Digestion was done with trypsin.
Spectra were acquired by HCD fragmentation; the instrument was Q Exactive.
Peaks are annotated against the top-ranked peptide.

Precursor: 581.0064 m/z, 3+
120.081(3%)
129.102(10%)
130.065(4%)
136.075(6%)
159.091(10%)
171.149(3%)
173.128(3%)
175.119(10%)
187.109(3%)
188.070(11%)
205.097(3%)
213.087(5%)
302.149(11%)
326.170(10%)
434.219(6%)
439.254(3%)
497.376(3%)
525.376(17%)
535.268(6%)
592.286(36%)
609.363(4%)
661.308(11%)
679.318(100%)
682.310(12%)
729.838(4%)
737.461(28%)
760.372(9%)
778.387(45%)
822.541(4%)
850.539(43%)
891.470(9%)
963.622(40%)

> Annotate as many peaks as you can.
- 175.12: y1
- 187.11: int. VS
- 213.09: int. PD
- 326.17: int. LPD
- 434.22: y3
- 439.25: int. LPDL
- 525.38: b5
- 535.27: y4
- 592.29: y5
- 661.31: y6-H2O
- 679.32: y6
- 737.46: b7
- 760.37: y7-H2O
- 778.39: y7
- 822.54: a8
- 850.54: b8
- 891.47: y8
- 963.62: b9

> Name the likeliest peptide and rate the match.
1. KILGLPDLLVSGTC[Carbamidomethyl]VR (99%)

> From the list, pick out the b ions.
b5, b7, b8 and b9.

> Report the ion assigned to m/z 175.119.
At m/z 175.119: y1, corresponding to the last residue (R), charge 1+.

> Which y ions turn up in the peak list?
y1, y3, y4, y5, y6, y7 and y8.

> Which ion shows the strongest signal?
m/z 679.318 represents y6, namely the last 6 residues (SGTCVR), charge 1+.